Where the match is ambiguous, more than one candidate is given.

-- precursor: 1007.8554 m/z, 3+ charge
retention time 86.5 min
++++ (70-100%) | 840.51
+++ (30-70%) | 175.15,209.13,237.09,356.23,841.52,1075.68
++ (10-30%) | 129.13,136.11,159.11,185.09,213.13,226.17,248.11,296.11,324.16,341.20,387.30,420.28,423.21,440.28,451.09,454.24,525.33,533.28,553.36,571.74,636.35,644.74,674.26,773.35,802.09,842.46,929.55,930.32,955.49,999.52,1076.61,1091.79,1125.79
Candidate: HVHWNVVGPNFIGVHEMIDPQVELVR
Match confidence: fairly confident, 90%
Mods: none
Theoretical neutral mass: 3020.5443 Da
Precursor error: +0.0 ppm
Matched intensity: 47%
Organism: Mycolicibacterium smegmatis
Observed mass: 3020.544 Da
Fragment ions: 840.51 is y7+ | 841.52 is y7+ isotope | 356.23 is b3-H2O+ | 175.15 is y1+ | 209.13 is a2+ | 237.09 is b2+ | 1075.68 is y19++ | 929.55 is b8+ | 955.49 is y8+ | 1091.79 is b19++ | 159.11 is imm(W) | 387.30 is y3+ | 773.35 is b6+ | 674.26 is b5+

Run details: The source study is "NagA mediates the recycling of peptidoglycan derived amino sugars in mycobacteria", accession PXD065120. The sample comes from Mycolicibacterium smegmatis. Experimental condition: material: whole cells; medium: Middlebrook 7H9; time: mid-exponential phase (OD600 0.8); genotype: nagA deletion mutant. The protein sample was treated with trypsin for digestion. The peptides were measured on Orbitrap Fusion. Fragments were measured at unit resolution, so match them within 0.5 m/z.